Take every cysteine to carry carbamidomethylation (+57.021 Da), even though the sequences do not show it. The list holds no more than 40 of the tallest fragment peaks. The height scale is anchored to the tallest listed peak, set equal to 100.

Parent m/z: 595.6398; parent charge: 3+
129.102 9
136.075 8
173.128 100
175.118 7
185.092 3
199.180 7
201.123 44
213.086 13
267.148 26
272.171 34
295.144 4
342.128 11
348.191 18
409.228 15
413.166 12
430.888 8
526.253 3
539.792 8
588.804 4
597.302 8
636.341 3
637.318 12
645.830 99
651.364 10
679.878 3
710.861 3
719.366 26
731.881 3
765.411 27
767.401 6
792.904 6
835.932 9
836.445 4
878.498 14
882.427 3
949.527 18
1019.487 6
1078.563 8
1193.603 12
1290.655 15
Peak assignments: {"173.13": "a2", "175.12": "y1", "185.09": "internal PD-CO", "201.12": "b2", "213.09": "internal PD", "267.15": "internal FF-CO", "272.17": "y2", "295.14": "internal FF", "342.13": "internal PDE", "348.19": "b3", "409.23": "y3", "413.17": "internal PDEA", "526.25": "internal PDEAI", "539.79": "y8 2+", "597.30": "y9 2+", "637.32": "y10-NH3 2+", "645.83": "y10 2+", "651.36": "y4", "710.86": "y11-NH3 2+", "719.37": "y11 2+", "765.41": "y5", "792.90": "y12 2+", "878.50": "y6", "949.53": "y7", "1078.56": "y8", "1193.60": "y9", "1290.66": "y10"}
ID: SLFFPDEAINK(gg)HPR (0.99)
Modified residues: a diglycine remnant of ubiquitin on K11
Molecular formula: C81H121N23O23
Theoretical neutral mass: 1783.9006 Da
Mass error: -1.7 ppm
Share of listed intensity explained: 88%
Cleavages seen: 12 of 13
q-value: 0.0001
Protein match: Glutamate--cysteine ligase catalytic subunit (Gclc, P97494)
Residues: 172-185
Observed mass: 1783.898 Da
Residues whose order the peaks leave open: S1-L2

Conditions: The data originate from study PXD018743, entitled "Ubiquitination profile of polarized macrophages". Source organism: Mus musculus. Urea lysis, DTT reduction, iodoacetamide alkylation, trypsin digestion, C18 desalting, K-ε-GG antibody enrichment (PTMScan); nanoLC on 30 cm C18 column, Q Exactive Plus data-dependent top 10, positive mode. Recorded for this sample: material: macrophages; treatment: lipopolysaccharide; extract: K-ε-GG ubiquitin remnant peptide enrichment. Enzymatic digestion was performed using trypsin. Peptide fragmentation: HCD.